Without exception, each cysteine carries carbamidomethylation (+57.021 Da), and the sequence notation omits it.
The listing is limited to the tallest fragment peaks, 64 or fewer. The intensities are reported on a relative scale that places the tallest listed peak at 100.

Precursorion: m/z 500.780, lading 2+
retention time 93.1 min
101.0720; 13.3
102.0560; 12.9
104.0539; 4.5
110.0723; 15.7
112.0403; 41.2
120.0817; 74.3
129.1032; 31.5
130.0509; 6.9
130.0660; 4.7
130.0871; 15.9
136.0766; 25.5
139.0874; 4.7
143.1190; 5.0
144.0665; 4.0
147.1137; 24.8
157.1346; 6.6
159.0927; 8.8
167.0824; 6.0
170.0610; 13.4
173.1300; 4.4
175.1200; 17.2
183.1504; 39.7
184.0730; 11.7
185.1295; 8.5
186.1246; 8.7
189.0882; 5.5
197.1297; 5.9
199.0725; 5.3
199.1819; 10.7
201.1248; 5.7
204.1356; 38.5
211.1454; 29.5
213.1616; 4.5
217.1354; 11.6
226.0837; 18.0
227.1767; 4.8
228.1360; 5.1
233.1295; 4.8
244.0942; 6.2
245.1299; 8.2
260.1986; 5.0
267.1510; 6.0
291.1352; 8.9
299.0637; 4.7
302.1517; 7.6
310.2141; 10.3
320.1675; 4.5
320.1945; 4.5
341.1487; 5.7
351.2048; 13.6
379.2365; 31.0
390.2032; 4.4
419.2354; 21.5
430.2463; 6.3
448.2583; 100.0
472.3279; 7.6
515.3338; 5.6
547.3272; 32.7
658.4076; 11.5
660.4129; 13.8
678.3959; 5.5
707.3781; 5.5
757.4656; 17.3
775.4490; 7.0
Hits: {"(+42.01)-SNPIVPFGK": 0.99}
Mods: acetylation on the N-terminus | Molecular formula: C47H73N11O13 | Calculated mass: 999.5389 Da | Explained intensity: 63% | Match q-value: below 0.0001 | Species: Candida albicans | Precursor neutral mass: 999.545 Da
Fragment ions:
102.0560	a1
120.0817	imm F
129.1032	y1-18
130.0509	b1
130.0871	y1-17
147.1137	y1
183.1504	int(PI-28)
186.1246	y2-18
197.1297	int(VP)
204.1356	y2
211.1454	int(PI)
213.1616	int(IV)
217.1354	int(PF-28)
226.0837	b2-18
244.0942	b2
245.1299	int(PF)
302.1517	int(PFG)
310.2141	int(PIV)
341.1487	b3
351.2048	y3
379.2365	y7(2+)
430.2463	y4-18
448.2583	y4
547.3272	y5
660.4129	y6
757.4656	y7

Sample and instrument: Material from Candida albicans was analysed. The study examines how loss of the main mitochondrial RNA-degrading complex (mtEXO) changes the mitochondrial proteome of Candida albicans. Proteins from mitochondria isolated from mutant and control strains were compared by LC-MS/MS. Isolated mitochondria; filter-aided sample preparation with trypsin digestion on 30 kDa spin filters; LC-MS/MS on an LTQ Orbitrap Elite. The sample: material: isolated mitochondria; extract: FASP trypsin digest. Proteolysis: trypsin. Fragmentation: HCD; instrument: LTQ Orbitrap Elite.